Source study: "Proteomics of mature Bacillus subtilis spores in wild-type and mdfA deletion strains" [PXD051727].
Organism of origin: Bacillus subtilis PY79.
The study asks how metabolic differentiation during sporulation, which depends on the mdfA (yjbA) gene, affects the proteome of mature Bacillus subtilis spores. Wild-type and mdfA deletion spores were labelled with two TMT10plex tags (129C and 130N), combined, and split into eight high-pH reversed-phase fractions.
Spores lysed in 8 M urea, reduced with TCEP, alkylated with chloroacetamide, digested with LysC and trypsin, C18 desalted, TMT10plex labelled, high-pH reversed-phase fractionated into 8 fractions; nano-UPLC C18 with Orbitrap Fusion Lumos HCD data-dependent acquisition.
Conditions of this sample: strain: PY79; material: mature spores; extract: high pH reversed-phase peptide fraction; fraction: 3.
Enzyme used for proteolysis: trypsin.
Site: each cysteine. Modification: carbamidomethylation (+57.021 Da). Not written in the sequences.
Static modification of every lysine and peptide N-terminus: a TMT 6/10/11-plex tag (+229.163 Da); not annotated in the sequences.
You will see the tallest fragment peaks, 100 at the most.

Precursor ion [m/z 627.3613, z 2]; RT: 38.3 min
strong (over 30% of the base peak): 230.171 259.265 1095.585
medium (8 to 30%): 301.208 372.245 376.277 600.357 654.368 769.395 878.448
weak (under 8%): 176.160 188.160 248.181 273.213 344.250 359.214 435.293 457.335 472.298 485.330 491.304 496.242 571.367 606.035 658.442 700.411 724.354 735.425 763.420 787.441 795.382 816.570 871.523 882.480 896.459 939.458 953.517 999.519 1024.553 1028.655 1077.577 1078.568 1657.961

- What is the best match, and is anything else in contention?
  AAIDYDK (prob. 0.99)

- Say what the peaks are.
  cleaved tag	230.171
a1	273.213
b1	301.208
a2	344.250
b2	372.245
y1	376.277
a3	457.335
b3	485.330
y2	491.304
b4	600.357
y3	654.368
a5	735.425
b5	763.420
y4	769.395
b6	878.448
y5	882.480
y6	953.517

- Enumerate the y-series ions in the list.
  y1, y2, y3, y4, y5 and y6.